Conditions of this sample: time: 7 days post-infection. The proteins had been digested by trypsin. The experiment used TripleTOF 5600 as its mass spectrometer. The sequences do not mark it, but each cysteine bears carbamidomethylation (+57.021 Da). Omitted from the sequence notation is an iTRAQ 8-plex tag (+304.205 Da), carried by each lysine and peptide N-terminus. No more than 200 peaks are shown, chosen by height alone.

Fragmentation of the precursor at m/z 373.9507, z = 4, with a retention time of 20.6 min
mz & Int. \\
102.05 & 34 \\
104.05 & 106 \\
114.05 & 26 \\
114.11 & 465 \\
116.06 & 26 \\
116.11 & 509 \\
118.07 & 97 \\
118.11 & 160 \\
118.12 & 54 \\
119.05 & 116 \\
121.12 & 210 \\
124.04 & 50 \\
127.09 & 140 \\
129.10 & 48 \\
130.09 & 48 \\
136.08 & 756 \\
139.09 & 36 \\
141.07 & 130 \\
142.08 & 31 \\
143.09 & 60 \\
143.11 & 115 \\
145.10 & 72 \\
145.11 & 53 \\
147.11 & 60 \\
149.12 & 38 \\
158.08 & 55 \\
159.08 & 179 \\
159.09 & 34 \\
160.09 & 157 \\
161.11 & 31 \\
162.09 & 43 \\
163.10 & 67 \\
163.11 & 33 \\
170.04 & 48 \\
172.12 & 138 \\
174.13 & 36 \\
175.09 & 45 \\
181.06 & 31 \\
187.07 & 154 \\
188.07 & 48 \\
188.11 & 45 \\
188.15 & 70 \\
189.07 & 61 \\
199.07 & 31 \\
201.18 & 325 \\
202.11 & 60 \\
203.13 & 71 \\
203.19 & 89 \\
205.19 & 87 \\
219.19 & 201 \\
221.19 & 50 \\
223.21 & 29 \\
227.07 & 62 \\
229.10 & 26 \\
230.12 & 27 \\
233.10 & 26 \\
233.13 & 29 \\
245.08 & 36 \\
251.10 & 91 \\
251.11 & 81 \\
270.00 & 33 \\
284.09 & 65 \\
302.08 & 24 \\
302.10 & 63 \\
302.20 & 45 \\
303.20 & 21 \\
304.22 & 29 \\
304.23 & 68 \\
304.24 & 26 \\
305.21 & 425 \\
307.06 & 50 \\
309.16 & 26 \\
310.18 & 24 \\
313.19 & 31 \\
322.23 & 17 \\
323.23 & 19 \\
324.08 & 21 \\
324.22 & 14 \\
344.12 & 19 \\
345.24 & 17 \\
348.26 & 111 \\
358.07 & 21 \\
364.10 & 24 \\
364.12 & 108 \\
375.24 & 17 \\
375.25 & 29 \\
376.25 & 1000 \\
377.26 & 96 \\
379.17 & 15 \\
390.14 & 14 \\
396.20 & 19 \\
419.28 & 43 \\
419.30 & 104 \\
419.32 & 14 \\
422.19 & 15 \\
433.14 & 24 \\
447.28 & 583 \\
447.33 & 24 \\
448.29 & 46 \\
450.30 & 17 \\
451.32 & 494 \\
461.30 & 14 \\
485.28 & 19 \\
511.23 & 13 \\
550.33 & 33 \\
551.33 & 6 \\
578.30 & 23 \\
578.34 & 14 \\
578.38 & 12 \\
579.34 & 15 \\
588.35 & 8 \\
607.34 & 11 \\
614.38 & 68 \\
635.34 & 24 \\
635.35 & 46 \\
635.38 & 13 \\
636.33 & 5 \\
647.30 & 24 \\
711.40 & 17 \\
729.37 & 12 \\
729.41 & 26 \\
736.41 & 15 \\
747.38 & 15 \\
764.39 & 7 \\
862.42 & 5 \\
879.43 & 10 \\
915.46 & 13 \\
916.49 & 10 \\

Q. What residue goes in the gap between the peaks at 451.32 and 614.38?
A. Observed difference: 163.06. Matching residue: tyrosine (Y). Residue mass: 163.06.

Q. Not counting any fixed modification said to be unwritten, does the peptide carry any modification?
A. The answer is no.

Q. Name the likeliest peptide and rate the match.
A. AAMGEDYK [0.99]

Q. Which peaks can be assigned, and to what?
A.
  376.25 b(1)
  136.08 Y immonium
  447.28 b(2)
  116.11 reporter
  451.32 y(1)
  114.11 reporter
  305.21 intact tag
  121.12 reporter
  118.11 reporter
  348.26 a(1)
  104.05 M immonium
  419.30 a(2)
  614.38 y(2)
  284.09 int(GED-H2O)
  302.10 int(GED)
  118.12 reporter
  635.35 b(4)
  102.05 E immonium
  550.33 a(3)
  729.41 y(3)
  433.14 int(MGED)
  711.40 y(3)-H2O
  915.46 y(5)
  764.39 b(5)
  551.33 a(3)+i

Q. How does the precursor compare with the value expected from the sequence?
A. Referenced to the computed m/z of 373.9536, the error is -7.8 ppm.

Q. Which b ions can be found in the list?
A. b1, b2, b4 and b5.